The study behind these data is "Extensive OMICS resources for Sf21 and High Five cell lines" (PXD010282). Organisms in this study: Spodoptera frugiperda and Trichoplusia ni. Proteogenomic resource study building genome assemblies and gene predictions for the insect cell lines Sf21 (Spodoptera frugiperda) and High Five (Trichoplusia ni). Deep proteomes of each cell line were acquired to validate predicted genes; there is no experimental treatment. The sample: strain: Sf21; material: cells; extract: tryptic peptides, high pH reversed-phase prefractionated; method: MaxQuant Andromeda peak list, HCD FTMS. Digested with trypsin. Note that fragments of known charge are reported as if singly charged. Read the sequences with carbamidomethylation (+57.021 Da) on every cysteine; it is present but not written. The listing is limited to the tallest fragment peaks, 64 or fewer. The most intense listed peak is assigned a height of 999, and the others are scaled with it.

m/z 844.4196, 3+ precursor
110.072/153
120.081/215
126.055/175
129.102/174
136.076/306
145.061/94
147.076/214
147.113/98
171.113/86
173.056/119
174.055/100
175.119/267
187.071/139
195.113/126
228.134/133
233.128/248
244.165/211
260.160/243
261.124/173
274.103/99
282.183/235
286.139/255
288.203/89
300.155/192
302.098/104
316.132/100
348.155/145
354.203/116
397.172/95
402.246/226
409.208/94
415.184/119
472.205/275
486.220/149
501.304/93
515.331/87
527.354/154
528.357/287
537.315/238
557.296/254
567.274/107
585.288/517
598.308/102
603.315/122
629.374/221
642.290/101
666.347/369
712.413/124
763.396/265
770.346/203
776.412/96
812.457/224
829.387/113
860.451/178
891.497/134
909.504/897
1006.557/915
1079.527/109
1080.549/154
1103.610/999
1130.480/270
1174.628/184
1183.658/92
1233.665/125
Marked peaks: {"y10": 1103.610, "y9": 1006.557, "y8": 909.504, "internal PPVDEK": 666.347, "imm(Y)": 136.076, "b10": 1130.480, "internal GDI": 286.139, "a2": 233.128, "y7": 812.457, "imm(F)": 120.081, "y2": 244.165, "b6": 770.346, "y5-NH3++": 300.155, "y1-H2O": 129.102, "b2": 261.124, "b3": 348.155, "y8-H2O": 891.497, "internal IN": 228.134, "internal PP": 195.113, "internal PPPPVD": 603.315, "internal GD": 173.056, "b5": 642.290, "internal TGD": 274.103, "y1": 147.113, "internal PPVD": 409.208, "internal GD-CO": 145.061, "y4": 501.304}
Peptide: PYSFFQSTGDINAPPPPVDEKPK, 99%
PTMs: none | Formula: C117H171N27O36 | Error: -0.4 ppm | Precursor neutral mass: 2530.237 Da